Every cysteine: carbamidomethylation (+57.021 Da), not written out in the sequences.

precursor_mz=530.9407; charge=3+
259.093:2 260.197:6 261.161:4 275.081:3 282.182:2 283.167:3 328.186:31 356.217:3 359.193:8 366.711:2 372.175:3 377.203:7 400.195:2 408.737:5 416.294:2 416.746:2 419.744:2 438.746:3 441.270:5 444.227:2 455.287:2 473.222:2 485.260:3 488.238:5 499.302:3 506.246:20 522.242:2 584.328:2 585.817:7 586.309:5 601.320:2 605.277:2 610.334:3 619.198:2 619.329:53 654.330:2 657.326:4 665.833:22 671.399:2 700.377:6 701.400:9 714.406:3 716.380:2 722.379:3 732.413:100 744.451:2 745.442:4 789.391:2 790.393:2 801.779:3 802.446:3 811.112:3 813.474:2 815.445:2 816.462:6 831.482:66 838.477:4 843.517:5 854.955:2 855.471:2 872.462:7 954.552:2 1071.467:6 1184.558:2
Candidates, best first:
1. FICGGAFHGIDGVIK	fairly high, 85%
Monoisotopic mass: 1589.8024 Da
Precursor error: -1.4 ppm
Intensity explained: 11%
Cleavages seen: 6 of 14
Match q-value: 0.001
Protein match: ATP-dependent Clp protease ATP-binding subunit ClpX (clpX, Q1D541)
Position in protein: 252-266
Species: Myxococcus xanthus
Neutral mass: 1589.800 Da
Stretches of unproven order: G4-F7, H8-D11, G12-V13, I14-K15
Labelled peaks:
y13²⁺	665.833
y12²⁺	585.817
y2	260.197
y8	838.477
b2	261.161
y13-NH3²⁺	657.326
y14²⁺	722.379
y8²⁺	419.744
y4	416.294
y13³⁺	444.227

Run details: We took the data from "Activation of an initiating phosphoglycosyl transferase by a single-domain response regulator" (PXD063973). Taxon: Myxococcus xanthus DK 1622. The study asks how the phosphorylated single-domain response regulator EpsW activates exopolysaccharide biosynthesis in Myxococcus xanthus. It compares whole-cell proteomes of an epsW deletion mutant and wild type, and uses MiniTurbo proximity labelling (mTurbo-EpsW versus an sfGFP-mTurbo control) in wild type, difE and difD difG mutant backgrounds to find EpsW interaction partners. Conditions of this sample: strain: DK1622 background; material: cells. Digestion protease: trypsin. Data were collected with HCD fragmentation on Orbitrap Exploris 480.